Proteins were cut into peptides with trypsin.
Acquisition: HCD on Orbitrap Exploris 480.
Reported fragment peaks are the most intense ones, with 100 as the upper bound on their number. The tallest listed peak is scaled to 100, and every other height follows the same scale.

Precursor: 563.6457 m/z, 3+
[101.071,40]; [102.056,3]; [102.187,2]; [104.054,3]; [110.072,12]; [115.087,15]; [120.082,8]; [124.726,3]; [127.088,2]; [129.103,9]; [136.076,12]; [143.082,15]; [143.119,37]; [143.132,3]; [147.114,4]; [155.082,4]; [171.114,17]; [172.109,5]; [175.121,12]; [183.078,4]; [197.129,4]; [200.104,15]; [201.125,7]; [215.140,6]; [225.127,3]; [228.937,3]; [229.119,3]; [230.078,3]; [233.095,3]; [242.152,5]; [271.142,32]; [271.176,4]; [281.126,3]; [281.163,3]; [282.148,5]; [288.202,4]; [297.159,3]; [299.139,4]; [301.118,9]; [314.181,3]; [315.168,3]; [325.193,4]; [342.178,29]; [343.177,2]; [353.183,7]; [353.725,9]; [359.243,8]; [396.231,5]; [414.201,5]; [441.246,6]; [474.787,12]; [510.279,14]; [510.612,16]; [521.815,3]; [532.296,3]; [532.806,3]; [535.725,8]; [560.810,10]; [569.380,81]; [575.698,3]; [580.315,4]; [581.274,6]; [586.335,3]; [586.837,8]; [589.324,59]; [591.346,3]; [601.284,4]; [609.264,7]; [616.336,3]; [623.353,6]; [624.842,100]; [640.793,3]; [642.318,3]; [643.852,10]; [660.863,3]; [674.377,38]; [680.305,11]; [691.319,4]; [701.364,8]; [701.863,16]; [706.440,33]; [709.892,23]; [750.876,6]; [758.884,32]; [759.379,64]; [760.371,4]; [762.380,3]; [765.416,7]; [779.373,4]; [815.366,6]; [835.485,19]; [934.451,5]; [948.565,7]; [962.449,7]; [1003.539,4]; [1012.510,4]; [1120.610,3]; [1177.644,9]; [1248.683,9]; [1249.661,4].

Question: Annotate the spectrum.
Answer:
| m/z | ion |
|---|---|
| 101.071 | imm. Q |
| 102.056 | imm. E |
| 110.072 | imm. H |
| 115.087 | a2 |
| 143.082 | b2 |
| 143.119 | internal AV-CO |
| 171.114 | internal AV |
| 172.109 | internal AQ-CO |
| 175.121 | y1 |
| 200.104 | internal AQ |
| 201.125 | internal DL-CO |
| 229.119 | internal DL |
| 230.078 | internal GGD |
| 242.152 | internal AVA |
| 271.142 | b3 |
| 271.176 | y2-NH3 |
| 288.202 | y2 |
| 301.118 | internal AGGD |
| 314.181 | a4 |
| 342.178 | b4 |
| 353.725 | y6^2 |
| 359.243 | y3 |
| 441.246 | b5 |
| 474.787 | y8^2 |
| 532.296 | y9^2 |
| 560.810 | y10^2 |
| 569.380 | y5 |
| 580.315 | y11-H2O^2 |
| 589.324 | y11^2 |
| 616.336 | y12-NH3^2 |
| 624.842 | y12^2 |
| 674.377 | y13^2 |
| 701.364 | b15^2 |
| 706.440 | y6 |
| 709.892 | y14^2 |
| 765.416 | y15-NH3^2 |
| 835.485 | y7 |
| 948.565 | y8 |
| 1120.610 | y10 |
| 1177.644 | y11 |
| 1248.683 | y12 |

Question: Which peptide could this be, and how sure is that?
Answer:
* AAQAVAGGDLEHPIALR | 99%